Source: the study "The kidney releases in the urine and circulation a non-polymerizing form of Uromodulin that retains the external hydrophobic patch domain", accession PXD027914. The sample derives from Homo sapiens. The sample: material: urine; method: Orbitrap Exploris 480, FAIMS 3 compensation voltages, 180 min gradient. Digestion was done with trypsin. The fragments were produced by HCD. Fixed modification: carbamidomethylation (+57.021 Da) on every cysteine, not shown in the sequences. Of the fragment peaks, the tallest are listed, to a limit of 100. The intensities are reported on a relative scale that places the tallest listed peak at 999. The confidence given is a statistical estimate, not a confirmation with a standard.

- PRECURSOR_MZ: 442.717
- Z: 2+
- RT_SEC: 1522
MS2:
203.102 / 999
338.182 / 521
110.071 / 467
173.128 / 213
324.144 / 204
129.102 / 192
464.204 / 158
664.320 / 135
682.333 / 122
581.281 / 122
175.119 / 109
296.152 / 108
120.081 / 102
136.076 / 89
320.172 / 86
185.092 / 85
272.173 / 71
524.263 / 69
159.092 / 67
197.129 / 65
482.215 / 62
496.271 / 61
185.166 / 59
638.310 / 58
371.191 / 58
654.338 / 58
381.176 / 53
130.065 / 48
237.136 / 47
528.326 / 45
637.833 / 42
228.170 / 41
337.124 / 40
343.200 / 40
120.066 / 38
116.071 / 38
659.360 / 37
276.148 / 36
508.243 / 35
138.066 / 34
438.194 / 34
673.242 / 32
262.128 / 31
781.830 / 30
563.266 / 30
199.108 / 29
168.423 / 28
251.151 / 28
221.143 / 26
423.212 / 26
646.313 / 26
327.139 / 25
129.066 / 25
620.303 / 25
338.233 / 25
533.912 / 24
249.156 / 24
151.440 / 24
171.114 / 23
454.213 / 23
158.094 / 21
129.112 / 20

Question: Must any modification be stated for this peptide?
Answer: No, none to report.

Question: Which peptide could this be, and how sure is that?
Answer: TVHWGTPS
Match confidence: 90%
Close rivals: nothing close

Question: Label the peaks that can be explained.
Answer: 203.102 [y2], 338.182 [b3], 524.263 [b4], 581.281 [b5], 682.333 [b6], 185.092 [y2-H2O], 320.172 [b3-H2O], 563.266 [b5-H2O], 664.320 [b6-H2O], 173.128 [a2], 654.338 [a6], 171.114 [int TP-CO], 199.108 [int TP], 237.136 [int VH], 296.152 [int HW-CO], 324.144 [int HW], 423.212 [int VHW], 482.215 [int HWGT], 110.071 [immonium H], 159.092 [immonium W]